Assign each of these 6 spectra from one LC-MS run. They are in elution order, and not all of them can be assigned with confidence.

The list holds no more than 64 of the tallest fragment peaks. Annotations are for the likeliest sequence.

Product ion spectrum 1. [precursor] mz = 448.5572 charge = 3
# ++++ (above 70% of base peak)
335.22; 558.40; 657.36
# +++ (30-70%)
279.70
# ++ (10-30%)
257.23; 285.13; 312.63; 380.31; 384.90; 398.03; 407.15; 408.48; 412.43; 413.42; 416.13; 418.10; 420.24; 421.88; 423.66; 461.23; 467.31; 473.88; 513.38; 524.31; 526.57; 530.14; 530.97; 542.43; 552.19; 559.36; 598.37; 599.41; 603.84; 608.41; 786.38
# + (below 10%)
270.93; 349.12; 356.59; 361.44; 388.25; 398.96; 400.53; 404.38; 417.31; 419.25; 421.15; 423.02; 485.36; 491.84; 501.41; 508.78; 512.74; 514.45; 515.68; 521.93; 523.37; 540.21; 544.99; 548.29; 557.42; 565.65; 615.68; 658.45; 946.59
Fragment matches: y(3) +K[Carbamidomethyl]EK 461.23; y(4) +P 558.40; y(4)++ 279.70; y(8)++ 473.88; y(10)++ +FI 603.84; b(2) +HF 285.13; b(4) +IS 485.36; b(6) +GD 657.36; b(7) +E 786.38; b(10)++ +PK[Carbamidomethyl]E 599.41; y(5)-H2O++ 335.22; b(4)-H2O 467.31; b(5)-H2O 524.31; y(4) isotope 559.36; b(6) isotope 658.45
Ranked matches:
1. HFISGDEPK[Carbamidomethyl]EK (confidence 50%)
2. HFISGDEPKE[Carbamidomethyl]K (confidence 20%)
3. other (confidence 30%)

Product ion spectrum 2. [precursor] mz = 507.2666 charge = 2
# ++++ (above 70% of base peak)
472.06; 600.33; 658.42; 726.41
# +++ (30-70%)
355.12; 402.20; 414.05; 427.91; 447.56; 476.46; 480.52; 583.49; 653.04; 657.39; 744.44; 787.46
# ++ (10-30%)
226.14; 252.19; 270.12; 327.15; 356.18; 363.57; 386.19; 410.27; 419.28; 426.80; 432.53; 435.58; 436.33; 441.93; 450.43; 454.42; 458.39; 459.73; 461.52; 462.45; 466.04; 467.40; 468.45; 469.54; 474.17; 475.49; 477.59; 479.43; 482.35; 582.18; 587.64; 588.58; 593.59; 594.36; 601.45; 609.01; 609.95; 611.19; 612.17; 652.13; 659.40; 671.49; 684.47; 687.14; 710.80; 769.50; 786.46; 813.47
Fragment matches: y(4) 402.20; y(6) +PT 600.33; y(8) +GS 744.44; b(2) +[Formyl]-IQ 270.12; b(3) +G 327.15; b(4) +S 414.05; a(4) 386.19; b(2)-H2O or y(5)++ 252.19; y(6) isotope 601.45
Ranked matches:
1. [Formyl]-IQGSPTPASK (confidence 85%)
2. other (confidence 15%)

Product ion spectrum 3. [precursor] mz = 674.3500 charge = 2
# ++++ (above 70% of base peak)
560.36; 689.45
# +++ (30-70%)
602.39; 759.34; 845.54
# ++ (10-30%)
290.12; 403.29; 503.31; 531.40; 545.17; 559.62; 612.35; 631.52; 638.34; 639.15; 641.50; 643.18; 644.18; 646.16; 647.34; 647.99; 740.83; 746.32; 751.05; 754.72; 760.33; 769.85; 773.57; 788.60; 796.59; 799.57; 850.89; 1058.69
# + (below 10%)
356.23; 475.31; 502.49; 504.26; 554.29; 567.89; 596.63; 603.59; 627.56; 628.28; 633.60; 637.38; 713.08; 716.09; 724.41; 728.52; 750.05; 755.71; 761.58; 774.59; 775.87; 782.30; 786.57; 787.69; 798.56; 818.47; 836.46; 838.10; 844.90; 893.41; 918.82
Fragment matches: y(2) +DR 290.12; y(3) +L 403.29; y(4) +Q 531.40; y(5) +A 602.39; y(6) +S 689.45; y(7) +V 788.60; y(8) +G 845.54; y(10)++ +DF 554.29; b(3) +[Formyl]-LVD 356.23; b(4) +F 503.31; b(5) +G 560.36; b(7) +VS 746.32; b(10) +AQL 1058.69; b(6)-H2O 641.50; b(7)-H2O 728.52; b(8)-H2O 799.57; a(4) 475.31; b(4) isotope 504.26
Ranked matches:
1. [Formyl]-LVDFGVSAQLDR (confidence 90%)

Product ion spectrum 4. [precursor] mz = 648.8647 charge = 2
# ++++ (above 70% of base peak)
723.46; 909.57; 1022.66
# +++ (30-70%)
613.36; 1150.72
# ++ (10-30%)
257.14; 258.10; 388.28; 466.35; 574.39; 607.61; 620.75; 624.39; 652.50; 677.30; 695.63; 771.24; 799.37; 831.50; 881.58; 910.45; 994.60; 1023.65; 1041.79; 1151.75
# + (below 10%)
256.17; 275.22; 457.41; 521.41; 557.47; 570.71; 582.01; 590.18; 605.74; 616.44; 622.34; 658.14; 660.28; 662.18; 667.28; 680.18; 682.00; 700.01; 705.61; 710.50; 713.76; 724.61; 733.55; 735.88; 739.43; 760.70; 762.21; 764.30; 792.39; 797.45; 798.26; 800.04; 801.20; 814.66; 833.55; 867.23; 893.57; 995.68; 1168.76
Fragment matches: y(2) +QK 275.22; y(3) +L 388.28; y(4) +W 574.39; y(6) +WA 831.50; y(8) +PL 1041.79; y(8)++ 521.41; b(2) +[Formyl]-AR 256.17; b(4) +PL 466.35; b(5) +W 652.50; b(6) +A 723.46; b(7) +W 909.57; b(8) +L 1022.66; b(9) +Q 1150.72; y(2)-H2O 257.14; y(4)-NH3 557.47; a(5) 624.39; a(7) 881.58; a(8) 994.60; b(6) isotope 724.61; b(7) isotope 910.45; b(8) isotope 1023.65; b(9) isotope 1151.75
Ranked matches:
1. [Formyl]-ARPLWAWLQK (confidence 75%)
2. other (confidence 25%)

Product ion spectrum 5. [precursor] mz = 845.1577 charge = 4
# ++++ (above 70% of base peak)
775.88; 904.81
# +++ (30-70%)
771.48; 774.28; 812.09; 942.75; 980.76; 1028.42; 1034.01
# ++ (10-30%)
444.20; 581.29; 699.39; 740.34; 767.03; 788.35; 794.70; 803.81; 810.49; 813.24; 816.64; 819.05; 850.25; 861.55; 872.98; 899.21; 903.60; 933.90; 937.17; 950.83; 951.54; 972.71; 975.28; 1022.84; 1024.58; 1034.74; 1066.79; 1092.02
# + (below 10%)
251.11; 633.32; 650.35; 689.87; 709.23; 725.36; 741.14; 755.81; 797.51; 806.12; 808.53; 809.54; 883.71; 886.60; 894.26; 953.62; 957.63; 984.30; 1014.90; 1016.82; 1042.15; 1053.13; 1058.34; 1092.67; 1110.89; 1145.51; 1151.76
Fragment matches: y(4) 444.20; y(5) +H 581.29; y(6) +Q 709.23; y(8) +LE 951.54; y(12)++ 689.87; y(14)++ +GD 775.88; y(16)++ +K[Carbamidomethyl]A 903.60; y(19)++ +LNV 1066.79; y(21)+++ +TS 774.28; y(22)+++ +L 812.09; y(24)+++ +YD 904.81; y(25)+++ +N 942.75; y(26)+++ +N 980.76; y(27)+++ +C[Carbamidomethyl] 1034.01; b(8) 1058.34; a(2) 251.11
Ranked matches:
1. DYC[Carbamidomethyl]NNYDLTSLNVK[Carbamidomethyl]AGDIITVLEQHPDGR (confidence 40%)
2. DYC[Carbamidomethyl]NNYDLTSLNVKAGD[Carbamidomethyl]IITVLEQHPDGR (confidence 25%)
3. other (confidence 35%)

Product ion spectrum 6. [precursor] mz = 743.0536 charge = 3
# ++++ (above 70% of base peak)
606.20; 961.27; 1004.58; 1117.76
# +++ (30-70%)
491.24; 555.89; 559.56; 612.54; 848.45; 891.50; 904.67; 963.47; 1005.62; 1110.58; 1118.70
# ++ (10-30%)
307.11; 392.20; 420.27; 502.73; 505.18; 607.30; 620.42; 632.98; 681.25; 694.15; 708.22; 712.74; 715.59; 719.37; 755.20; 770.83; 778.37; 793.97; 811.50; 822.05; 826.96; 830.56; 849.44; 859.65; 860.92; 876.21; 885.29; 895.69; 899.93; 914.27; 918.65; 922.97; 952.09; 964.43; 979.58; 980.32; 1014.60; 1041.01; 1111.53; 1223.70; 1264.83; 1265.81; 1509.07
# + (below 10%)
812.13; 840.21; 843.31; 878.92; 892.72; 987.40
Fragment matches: y(2) +C[Carbamidomethyl]K 307.11; y(3) +I 420.27; y(4) +A 491.24; y(5) +D 606.20; y(6) +I 719.37; y(7) +E 848.45; y(8) +D 963.47; y(9) +F 1110.58; y(9)++ 555.89; y(10) +I 1223.70; y(10)++ 612.54; y(13)++ +HII 793.97; y(15)++ +GL 878.92; y(16)++ +S 922.97; y(17)++ +N 979.58; b(8) 778.37; b(9) +I 891.50; b(10) +I 1004.58; b(10)++ 502.73; b(11) +I 1117.76; b(11)++ 559.56; b(12) +F 1264.83; b(12)++ 632.98; b(14)++ +DE 755.20; b(15)++ +I 811.50; b(17)++ +DA 904.67; b(18)++ +I 961.27; b(19)++ +C[Carbamidomethyl] 1041.01; b(17)-H2O++ 895.69; b(18)-H2O++ 952.09; y(5) isotope 607.30; y(7) isotope 849.44; y(8) isotope 964.43; b(10) isotope 1005.62; y(9) isotope 1111.53; b(11) isotope 1118.70; b(12) isotope 1265.81
Ranked matches:
1. [Formyl]-LGANSGLHIIIFDEIDAIC[Carbamidomethyl]K (confidence 60%)
2. other (confidence 40%)

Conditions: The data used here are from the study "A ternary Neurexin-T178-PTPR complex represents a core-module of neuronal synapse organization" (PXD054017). The study covers Mus musculus and Rattus norvegicus. Sample conditions: material: brain membrane fraction; treatment: affinity purification with anti-RTN4R; method: Orbitrap Elite, CID top10. Digested with trypsin. Fragments were measured at unit resolution, so match them within 0.5 m/z.